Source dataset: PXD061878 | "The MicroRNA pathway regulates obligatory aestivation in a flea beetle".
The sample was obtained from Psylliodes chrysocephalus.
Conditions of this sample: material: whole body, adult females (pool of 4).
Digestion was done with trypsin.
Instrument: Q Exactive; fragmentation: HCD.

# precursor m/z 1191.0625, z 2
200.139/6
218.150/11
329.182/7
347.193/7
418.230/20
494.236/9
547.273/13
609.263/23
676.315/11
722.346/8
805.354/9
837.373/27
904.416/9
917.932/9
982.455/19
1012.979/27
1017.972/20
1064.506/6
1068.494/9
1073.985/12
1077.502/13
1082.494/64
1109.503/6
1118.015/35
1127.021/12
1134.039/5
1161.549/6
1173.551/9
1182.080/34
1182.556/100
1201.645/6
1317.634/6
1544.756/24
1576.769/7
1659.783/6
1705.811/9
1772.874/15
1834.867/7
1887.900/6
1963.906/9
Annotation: a(2) = 200.14, y(2) = 218.15, a(3) = 329.18, y(3) = 347.19, y(4) = 418.23, b(4) = 494.24, y(5) = 547.27, b(5) = 609.26, y(6) = 676.32, b(6) = 722.35, y(7) = 805.35, b(7) = 837.37, b(15)++ = 917.93, b(16)++ = 982.46, y(17)++ = 1012.98, b(17)++ = 1017.97, b(9) = 1064.51, y(18)-H2O++ = 1068.49, b(18)-NH3++ = 1073.99, y(18)++ = 1077.50, b(18)++ = 1082.49, b(19)-NH3++ = 1109.50, b(19)++ = 1118.02, y(19)++ = 1134.04, prec-NH3++ = 1182.56, y(11) = 1317.63, y(13) = 1544.76, b(13) = 1576.77, y(14) = 1659.78, b(14) = 1705.81, y(15) = 1772.87, b(15) = 1834.87, y(16) = 1887.90, b(16) = 1963.91
Peptide call: NLEHDLDNIREQVEEEAEAK (confidence 0.99)
Modified residues: none
Calculated mass: 2380.1143 Da
Precursor error: -1.6 ppm
Explained intensity: 88%
Bonds covered: 15 of 19
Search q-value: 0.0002
From protein: Myosin heavy chain, muscle (PSYICH_LOCUS1747, A0A9P0CBR1)